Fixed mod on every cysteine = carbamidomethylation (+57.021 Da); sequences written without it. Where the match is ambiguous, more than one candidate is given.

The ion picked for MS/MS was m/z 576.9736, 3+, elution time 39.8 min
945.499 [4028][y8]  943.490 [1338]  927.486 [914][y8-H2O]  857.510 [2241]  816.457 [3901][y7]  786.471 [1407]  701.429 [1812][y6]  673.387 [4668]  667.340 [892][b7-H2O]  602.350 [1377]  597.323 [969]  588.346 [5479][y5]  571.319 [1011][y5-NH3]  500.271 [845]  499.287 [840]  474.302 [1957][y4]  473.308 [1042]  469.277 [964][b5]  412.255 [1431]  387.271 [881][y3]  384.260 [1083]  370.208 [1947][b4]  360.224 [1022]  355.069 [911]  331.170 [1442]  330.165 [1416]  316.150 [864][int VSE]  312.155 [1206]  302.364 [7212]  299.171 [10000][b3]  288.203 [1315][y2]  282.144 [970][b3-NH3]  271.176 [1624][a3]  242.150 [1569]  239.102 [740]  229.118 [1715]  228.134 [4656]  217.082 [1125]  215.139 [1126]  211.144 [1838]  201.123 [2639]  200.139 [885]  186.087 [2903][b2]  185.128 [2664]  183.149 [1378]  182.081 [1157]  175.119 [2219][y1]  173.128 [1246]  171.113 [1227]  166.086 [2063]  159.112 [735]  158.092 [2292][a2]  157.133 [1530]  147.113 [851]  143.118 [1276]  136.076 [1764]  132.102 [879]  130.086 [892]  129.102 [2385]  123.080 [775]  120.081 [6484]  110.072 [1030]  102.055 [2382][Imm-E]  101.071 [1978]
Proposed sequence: NAIAVSEVEDLNSVIR
Confidence: 0.99
Other possibilities: nothing close
Monoisotopic mass: 1727.9054 Da
Observed mass: 1727.899 Da

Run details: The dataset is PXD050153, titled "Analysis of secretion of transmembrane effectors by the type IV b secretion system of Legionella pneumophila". The sample is from Legionella pneumophila. The peptides come from proteins digested with trypsin. Instrument = Q Exactive; fragmentation = HCD.